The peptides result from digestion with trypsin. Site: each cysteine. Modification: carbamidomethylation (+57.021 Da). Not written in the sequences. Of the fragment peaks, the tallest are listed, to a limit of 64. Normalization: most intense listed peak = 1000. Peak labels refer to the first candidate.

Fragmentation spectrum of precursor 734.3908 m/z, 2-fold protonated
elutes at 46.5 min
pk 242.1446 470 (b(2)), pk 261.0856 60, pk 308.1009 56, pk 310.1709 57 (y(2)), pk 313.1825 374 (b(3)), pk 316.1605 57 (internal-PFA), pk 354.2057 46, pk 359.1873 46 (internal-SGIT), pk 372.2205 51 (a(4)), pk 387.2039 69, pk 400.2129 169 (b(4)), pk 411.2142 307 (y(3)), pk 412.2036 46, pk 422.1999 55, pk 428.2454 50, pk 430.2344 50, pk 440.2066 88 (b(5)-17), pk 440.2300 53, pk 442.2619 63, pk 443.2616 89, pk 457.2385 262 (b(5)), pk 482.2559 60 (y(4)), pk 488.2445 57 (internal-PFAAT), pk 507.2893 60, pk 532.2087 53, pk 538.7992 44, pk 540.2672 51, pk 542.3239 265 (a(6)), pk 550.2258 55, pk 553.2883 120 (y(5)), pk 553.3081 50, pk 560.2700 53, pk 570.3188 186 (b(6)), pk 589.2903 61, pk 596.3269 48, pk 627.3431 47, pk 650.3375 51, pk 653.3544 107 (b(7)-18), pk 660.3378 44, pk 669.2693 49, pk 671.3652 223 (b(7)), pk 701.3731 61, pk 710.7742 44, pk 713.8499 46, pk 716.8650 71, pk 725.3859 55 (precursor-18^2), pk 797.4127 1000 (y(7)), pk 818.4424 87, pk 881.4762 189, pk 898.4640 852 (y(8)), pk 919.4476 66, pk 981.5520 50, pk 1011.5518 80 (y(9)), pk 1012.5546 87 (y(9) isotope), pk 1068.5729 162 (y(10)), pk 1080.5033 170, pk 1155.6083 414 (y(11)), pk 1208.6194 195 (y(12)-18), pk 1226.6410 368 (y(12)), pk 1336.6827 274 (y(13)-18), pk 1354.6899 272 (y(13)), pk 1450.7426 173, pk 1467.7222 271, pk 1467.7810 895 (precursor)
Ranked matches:
* LQASGITPFAATYK, probability 0.99
PTMs: none; Elemental formula: C68H106N16O20; Calculated monoisotopic mass: 1466.7769 Da; Mass error: -6.7 ppm; Intensity explained: 75%; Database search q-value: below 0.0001; Precursor neutral mass: 1466.767 Da; Order not shown by the fragments: P8-F9, Y13-K14